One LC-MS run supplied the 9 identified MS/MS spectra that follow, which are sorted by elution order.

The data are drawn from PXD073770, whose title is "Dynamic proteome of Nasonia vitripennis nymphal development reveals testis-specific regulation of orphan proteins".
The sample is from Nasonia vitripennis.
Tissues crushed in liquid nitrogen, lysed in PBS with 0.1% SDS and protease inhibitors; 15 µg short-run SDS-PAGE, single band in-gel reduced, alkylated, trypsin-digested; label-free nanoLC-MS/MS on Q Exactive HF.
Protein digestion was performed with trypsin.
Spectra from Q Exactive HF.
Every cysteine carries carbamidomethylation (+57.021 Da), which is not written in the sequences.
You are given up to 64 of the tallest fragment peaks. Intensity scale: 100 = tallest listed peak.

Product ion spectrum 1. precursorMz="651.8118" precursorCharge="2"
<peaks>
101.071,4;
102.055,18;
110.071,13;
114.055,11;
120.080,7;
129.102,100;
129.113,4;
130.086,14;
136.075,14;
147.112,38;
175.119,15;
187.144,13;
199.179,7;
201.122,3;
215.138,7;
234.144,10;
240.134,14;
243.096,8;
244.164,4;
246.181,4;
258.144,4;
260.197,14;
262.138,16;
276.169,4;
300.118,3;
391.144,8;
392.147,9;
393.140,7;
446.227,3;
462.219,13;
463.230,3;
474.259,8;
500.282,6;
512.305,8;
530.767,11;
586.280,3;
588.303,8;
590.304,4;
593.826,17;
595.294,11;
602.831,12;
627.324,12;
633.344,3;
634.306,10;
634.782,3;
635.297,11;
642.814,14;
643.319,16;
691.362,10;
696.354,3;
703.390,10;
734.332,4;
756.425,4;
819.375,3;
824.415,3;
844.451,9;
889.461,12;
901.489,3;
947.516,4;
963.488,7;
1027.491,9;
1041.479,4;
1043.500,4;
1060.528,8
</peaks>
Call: [+42.0106]-AEGNGEIKAEDK
Confidence: almost certain, 99%
Peak annotations:
  129.10 y1-H2O
  147.11 y1
  102.06 immonium E
  262.14 y2
  643.32 p-H2O(2+) iso1
  130.09 y1-NH3
  642.81 p-H2O(2+)
  462.22 y4
  889.46 y8
  530.77 y10(2+)
  595.29 y11(2+)
  114.06 b1
  703.39 y6
  243.10 b2
  1060.53 y10
  590.30 y5
  1043.50 y10-NH3
  1041.48 b10
  300.12 b3
  586.28 y11-H2O(2+)

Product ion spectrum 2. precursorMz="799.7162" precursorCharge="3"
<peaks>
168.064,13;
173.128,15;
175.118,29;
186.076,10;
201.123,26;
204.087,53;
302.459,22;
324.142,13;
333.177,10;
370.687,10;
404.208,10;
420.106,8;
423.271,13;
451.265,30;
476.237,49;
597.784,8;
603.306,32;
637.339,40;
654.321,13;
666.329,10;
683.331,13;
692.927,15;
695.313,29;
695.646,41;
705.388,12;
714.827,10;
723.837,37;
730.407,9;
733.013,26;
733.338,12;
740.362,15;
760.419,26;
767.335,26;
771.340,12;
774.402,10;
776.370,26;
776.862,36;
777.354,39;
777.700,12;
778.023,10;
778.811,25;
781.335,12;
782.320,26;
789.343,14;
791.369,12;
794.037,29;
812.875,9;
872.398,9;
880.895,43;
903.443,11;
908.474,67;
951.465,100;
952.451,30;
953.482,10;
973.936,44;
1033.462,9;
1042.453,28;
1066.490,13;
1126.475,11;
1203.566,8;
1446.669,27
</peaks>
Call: SLIHWHEEGNKDPNHGAAAGEK
Confidence: almost certain, 99%
Peak annotations:
  951.47 y10
  476.24 y10(2+)
  973.94 y18(2+)
  880.90 y17(2+)
  695.65 y19(3+) iso1
  637.34 b5
  723.84 b12(2+)
  603.31 y7
  451.27 b4
  794.04 p-NH3(3+)
  695.31 y19(3+)
  1042.45 y19(2+)
  1446.67 b12
  733.01 y20(3+)
  201.12 b2
  740.36 y8
  173.13 a2
  1066.49 y11
  683.33 y14(2+)
  324.14 int. HW
  423.27 a4
  903.44 b7
  370.69 y8(2+)
  714.83 b12-H2O(2+)
  774.40 b6
  666.33 b11(2+)
  404.21 y4
  333.18 y3
  1033.46 y19-H2O(2+)
  872.40 y17-NH3(2+)
  1203.57 b10

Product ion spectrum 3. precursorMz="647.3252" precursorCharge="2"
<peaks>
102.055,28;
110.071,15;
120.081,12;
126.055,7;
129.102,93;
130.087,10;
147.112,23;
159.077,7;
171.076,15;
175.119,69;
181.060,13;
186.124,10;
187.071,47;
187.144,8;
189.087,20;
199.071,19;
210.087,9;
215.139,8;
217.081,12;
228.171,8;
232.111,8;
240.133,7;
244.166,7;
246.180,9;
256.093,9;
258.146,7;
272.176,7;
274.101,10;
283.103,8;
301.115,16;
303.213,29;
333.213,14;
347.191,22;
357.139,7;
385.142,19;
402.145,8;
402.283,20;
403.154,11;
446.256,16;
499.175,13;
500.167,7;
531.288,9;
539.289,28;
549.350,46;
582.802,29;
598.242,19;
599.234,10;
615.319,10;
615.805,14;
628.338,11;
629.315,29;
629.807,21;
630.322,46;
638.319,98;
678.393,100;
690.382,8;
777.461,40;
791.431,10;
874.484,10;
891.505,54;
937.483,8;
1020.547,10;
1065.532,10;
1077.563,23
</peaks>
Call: ESGENVEFVKR
Confidence: almost certain, 99%
Peak annotations:
  678.39 y5
  638.32 p-H2O(2+)
  175.12 y1
  891.51 y7
  187.07 int. GE
  549.35 y4
  777.46 y6
  582.80 y10(2+)
  303.21 y2
  539.29 y9(2+)
  102.06 a1
  1077.56 y9
  189.09 a2
  402.28 y3
  598.24 b6-H2O
  199.07 b2-H2O
  301.12 int. GEN
  446.26 y7(2+)
  499.18 b5-H2O
  217.08 b2
  120.08 immonium F
  599.23 b6-NH3
  274.10 b3
  874.48 y7-NH3
  1020.55 y8
  256.09 b3-H2O
  283.10 int. GEN-H2O
  228.17 int. VK
  500.17 b5-NH3
  159.08 int. GE-CO

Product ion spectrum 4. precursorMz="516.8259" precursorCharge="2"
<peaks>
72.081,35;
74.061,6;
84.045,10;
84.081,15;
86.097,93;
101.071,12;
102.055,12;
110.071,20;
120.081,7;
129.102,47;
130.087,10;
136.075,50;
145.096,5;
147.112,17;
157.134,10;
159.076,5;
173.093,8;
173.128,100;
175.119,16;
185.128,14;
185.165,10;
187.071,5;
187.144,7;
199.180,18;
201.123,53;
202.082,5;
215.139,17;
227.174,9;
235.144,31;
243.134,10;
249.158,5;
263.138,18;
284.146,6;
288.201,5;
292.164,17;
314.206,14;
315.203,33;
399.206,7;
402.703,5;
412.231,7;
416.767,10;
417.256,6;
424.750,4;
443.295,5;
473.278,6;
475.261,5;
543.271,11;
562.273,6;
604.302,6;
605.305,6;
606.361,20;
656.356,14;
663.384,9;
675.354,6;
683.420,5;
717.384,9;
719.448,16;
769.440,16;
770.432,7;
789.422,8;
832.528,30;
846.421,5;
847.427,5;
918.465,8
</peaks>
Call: TVLIYKPAK
Confidence: almost certain, 99%
Peak annotations:
  173.13 a2
  86.10 immonium L/I
  201.12 b2
  136.08 immonium Y
  129.10 y1-H2O
  72.08 immonium V
  315.20 y3
  832.53 y7
  606.36 y5
  199.18 int. LI-CO
  292.16 int. YK
  147.11 y1
  719.45 y6
  84.08 immonium K-NH3
  314.21 b3
  130.09 y1-NH3
  416.77 y7(2+)
  227.17 int. LI
  74.06 a1
  443.30 y4

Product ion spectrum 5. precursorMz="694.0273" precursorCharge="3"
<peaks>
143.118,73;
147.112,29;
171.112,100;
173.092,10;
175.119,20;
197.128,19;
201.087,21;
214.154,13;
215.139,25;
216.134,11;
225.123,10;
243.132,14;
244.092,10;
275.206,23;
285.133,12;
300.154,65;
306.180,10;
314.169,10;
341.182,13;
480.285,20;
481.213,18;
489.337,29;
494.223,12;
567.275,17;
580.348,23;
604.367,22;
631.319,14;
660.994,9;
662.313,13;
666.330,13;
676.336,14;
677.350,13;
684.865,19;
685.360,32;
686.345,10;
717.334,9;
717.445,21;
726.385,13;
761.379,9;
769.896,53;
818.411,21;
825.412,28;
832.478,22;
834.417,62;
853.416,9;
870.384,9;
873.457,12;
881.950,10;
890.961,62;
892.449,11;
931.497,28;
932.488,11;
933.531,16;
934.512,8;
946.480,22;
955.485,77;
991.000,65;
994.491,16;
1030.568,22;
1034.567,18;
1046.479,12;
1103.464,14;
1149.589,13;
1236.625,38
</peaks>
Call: VAELESSKSDTTDLDTLKK
Confidence: almost certain, 99%
Peak annotations:
  171.11 b2
  955.49 y17(2+)
  143.12 a2
  300.15 b3
  991.00 y18(2+)
  834.42 y15(2+)
  890.96 y16(2+)
  769.90 y14(2+)
  1236.63 y11
  147.11 y1
  489.34 y4
  825.41 y15-H2O(2+)
  215.14 int. TL
  275.21 y2
  604.37 y5
  832.48 y7
  946.48 y17-H2O(2+)
  201.09 int. AE
  717.45 y6
  197.13 int. TL-H2O
  1034.57 y9
  933.53 y8
  243.13 int. EL
  1149.59 y10
  726.39 y13(2+)
  216.13 int. SK
  225.12 int. EL-H2O
  173.09 int. AE-CO
  314.17 int. AEL
  881.95 y16-H2O(2+)
  761.38 y14-NH3(2+)

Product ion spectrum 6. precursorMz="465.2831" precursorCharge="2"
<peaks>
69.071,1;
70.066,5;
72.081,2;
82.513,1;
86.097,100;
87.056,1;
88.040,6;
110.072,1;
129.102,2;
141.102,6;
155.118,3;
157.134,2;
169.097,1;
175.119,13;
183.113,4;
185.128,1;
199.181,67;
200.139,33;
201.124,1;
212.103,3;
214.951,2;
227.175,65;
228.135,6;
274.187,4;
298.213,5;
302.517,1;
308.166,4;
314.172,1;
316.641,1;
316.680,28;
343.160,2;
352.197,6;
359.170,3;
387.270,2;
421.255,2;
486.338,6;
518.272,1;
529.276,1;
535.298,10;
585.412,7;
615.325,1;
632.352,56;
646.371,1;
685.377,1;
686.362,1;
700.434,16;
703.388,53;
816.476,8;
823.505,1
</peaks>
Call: ILAPNFVR
Confidence: almost certain, 99%
Peak annotations:
  86.10 immonium L/I
  199.18 a2
  227.18 b2
  632.35 y5
  703.39 y6
  316.68 y5(2+)
  175.12 y1
  535.30 y4
  816.48 y7
  352.20 y6(2+)
  141.10 int. AP-CO
  70.07 immonium P
  298.21 b3
  274.19 y2
  308.17 y5-NH3(2+)
  212.10 int. PN
  359.17 int. PNF
  421.26 y3
  72.08 immonium V
  157.13 int. LA-CO
  169.10 int. AP
  518.27 y4-NH3
  615.33 y5-NH3
  686.36 y6-NH3
  87.06 immonium N
  185.13 int. LA
Probable second peptide in the scan: NIDVVIVR (2+), giving b2 228.14, b3 343.16, y3 387.27, y4 486.34, y5 585.41, y6 700.43

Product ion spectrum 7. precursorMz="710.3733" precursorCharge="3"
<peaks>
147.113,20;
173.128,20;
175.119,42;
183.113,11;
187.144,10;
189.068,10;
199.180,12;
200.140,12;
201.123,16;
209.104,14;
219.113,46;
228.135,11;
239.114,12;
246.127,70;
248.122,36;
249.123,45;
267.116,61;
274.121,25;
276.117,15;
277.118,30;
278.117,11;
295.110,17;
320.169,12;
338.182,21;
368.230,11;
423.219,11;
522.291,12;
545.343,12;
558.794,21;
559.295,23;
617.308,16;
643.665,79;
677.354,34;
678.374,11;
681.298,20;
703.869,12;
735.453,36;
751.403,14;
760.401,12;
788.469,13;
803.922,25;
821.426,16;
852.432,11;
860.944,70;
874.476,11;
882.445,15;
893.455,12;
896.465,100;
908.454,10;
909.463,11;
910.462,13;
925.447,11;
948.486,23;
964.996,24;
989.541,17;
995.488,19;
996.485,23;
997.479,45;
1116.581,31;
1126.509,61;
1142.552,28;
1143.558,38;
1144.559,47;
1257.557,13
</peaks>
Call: VTHANSIYIAEIEDELRR
Confidence: highly likely, 90%
Peak annotations:
  896.47 y15(2+)
  643.67 y16(3+)
  860.94 y14(2+)
  175.12 y1
  803.92 y13(2+)
  965.00 y16(2+)
  338.18 b3
  173.13 a2
  201.12 b2
  751.40 y12-H2O(2+)
  703.87 y11(2+)
  760.40 y12(2+)
  320.17 b3-H2O
  183.11 b2-H2O
  852.43 y14-NH3(2+)

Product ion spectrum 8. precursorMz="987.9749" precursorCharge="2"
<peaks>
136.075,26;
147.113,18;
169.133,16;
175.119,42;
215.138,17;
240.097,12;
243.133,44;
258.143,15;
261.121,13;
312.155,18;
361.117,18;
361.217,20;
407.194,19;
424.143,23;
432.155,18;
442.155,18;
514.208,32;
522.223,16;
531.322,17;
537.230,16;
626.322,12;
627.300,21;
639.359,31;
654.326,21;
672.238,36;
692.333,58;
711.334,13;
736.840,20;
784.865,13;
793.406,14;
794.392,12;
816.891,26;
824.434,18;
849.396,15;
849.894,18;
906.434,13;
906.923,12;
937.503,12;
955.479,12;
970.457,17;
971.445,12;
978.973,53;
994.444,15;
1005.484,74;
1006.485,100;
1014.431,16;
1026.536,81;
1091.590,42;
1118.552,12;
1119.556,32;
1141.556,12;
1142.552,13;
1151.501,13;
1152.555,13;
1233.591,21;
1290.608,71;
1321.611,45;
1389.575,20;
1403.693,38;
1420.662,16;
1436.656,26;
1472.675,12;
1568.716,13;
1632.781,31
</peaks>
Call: QQDSLLGNCDEALAVSVR
Confidence: highly likely, 90%
Peak annotations:
  1290.61 y12
  978.97 p-H2O(2+)
  175.12 y1
  1403.69 y13
  1119.56 y10
  1233.59 y11
  361.22 y3
  442.16 b4-NH3
  531.32 y5
  258.14 int. AVS
  793.41 y15-H2O(2+)
  240.10 b2-NH3

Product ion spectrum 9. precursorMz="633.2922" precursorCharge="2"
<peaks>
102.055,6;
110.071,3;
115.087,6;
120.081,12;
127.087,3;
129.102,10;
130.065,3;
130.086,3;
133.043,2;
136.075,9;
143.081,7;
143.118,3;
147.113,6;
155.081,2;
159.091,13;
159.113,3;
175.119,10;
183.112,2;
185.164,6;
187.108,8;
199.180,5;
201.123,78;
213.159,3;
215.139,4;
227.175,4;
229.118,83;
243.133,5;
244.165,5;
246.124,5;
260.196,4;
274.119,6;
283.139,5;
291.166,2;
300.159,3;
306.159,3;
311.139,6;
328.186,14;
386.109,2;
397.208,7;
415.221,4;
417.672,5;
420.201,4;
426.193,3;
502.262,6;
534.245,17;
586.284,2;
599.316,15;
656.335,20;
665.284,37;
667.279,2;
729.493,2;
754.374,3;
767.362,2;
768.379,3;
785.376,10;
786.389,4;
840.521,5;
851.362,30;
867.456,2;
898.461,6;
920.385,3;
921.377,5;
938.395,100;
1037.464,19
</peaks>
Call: DLVSWMNNMR
Confidence: almost certain, 99%
Peak annotations:
  938.40 y7
  229.12 b2
  201.12 a2
  665.28 y5
  851.36 y6
  1037.46 y8
  534.25 y4
  328.19 b3
  159.09 immonium W
  175.12 y1
  187.11 int. VS
  397.21 b4-H2O
  274.12 int. SW
  185.16 int. LV-CO
  417.67 y6-NH3(2+)
  921.38 y7-NH3
  246.12 int. SW-CO
  415.22 b4
  420.20 y3
  306.16 y2
  920.39 y7-H2O
  159.11 int. VS-CO
  213.16 int. LV
Probable second peptide in the scan: AAEGSGLVSILLEGPPNSGK (3+), giving b2 143.08, y1 147.11, y3 291.17, y5 502.26, b7 586.28, y6 599.32, y7 656.34, y8 785.38, y9 898.46